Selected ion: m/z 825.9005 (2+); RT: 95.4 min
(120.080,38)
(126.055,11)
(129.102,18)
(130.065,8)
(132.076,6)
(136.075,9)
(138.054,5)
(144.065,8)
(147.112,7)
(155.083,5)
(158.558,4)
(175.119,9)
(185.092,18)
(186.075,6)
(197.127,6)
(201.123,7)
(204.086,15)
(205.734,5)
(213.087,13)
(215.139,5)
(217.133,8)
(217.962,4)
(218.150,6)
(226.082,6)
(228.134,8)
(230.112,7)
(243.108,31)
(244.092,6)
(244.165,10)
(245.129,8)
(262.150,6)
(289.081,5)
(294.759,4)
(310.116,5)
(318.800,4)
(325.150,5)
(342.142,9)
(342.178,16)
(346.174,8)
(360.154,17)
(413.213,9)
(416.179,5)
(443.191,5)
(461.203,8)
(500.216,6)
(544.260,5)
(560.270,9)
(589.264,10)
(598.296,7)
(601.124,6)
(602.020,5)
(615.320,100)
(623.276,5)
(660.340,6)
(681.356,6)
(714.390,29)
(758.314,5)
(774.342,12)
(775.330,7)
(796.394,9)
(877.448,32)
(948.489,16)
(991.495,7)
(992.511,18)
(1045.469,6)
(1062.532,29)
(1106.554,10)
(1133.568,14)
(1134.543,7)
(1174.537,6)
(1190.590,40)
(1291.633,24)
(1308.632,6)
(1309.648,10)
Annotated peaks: 175.119 y1 +R | 262.150 y2 +S | 615.320 y6 | 714.390 y7 +V | 877.448 y8 +Y | 948.489 y9 +A | 1062.532 y10 +N | 1133.568 y11 +A | 1190.590 y12 +G | 1291.633 y13 +T | 213.087 b2 +DP | 360.154 b3 +F | 461.203 b4 +T | 589.264 b6 +GA | 774.342 b8 +NA | 598.296 y6-NH3 | 342.142 b3-H2O | 443.191 b4-H2O | 500.216 b5-H2O | 185.092 a2 | 155.083 PG internal | 197.127 VP internal | 217.133 PF-CO internal | 230.112 TGA internal | 243.108 GAN internal | 245.129 PF internal | 346.174 PFT internal | 120.080 imm F | 136.075 imm Y
Putative IDs:
1. DPFTGANAYVPGQASR, 99%
Modifications: none; Calculated mass: 1649.7798 Da; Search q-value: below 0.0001; Measured neutral mass: 1649.786 Da

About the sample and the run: Sample from Arabidopsis thaliana. Sample conditions: material: seedlings; time: 8 days growth, 6 h biotin labelling; medium: liquid medium; extract: streptavidin-purified biotinylated proteins, on-bead trypsin digest. Protease: trypsin. Tandem mass spectra were obtained on Q Exactive Plus.